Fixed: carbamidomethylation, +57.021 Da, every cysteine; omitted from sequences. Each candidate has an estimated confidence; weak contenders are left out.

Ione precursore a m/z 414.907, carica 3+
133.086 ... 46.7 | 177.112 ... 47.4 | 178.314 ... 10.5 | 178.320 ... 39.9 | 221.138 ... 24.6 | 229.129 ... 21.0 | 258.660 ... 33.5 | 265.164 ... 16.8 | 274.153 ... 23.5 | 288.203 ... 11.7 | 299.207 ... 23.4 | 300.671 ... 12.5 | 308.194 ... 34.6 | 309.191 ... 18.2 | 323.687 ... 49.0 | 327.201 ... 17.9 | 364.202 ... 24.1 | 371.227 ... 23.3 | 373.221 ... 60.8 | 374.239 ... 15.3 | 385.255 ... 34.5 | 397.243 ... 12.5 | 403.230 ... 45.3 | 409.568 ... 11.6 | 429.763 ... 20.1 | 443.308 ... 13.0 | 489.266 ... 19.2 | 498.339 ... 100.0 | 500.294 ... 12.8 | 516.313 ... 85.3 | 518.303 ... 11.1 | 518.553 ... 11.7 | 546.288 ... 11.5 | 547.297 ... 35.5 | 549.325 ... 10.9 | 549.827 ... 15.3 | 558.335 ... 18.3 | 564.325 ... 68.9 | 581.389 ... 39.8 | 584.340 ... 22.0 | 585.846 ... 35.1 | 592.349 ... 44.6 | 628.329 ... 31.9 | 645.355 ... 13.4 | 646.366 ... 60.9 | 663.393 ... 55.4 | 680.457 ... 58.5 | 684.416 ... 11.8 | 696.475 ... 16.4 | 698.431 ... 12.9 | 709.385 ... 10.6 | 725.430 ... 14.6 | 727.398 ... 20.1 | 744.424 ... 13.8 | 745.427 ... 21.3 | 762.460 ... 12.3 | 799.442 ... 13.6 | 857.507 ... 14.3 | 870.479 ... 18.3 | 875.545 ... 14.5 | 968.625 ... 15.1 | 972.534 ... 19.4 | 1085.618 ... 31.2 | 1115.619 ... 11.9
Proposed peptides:
- EKVDGVVIDLR, 0.99
Mods: none
Elemental formula: C54H95N15O18
Share of listed intensity explained: 28%
Cleavages seen: 9 of 10
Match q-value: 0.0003
What each peak is: y2 (288.203) | y3 (403.230) | y4 (516.313) | y4^2+ (258.660) | y5^2+ (308.194) | z4 (500.294) | z6 (698.431) | z8 (870.479) | z10^2+ (549.325) | b6 (628.329) | b7 (727.398) | b7^2+ (364.202) | c3 (374.239) | c4 (489.266) | c5 (546.288) | c6 (645.355) | c7 (744.424) | c8 (857.507) | c9 (972.534) | c10 (1085.618) | b7-18 (709.385)
Probably co-isolated: HIPAQVVLIPR [z=3] - y3 (385.255) | y4 (498.339) | b5 (547.297) | b6 (646.366) | y6 (696.475)

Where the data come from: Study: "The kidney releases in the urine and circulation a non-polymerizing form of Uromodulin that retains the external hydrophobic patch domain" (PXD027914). Sample details: organism: Homo sapiens; method: Orbitrap Fusion Lumos, trypsin digest, EThcD. The sample was digested using trypsin. Peptides were fragmented with EThcD.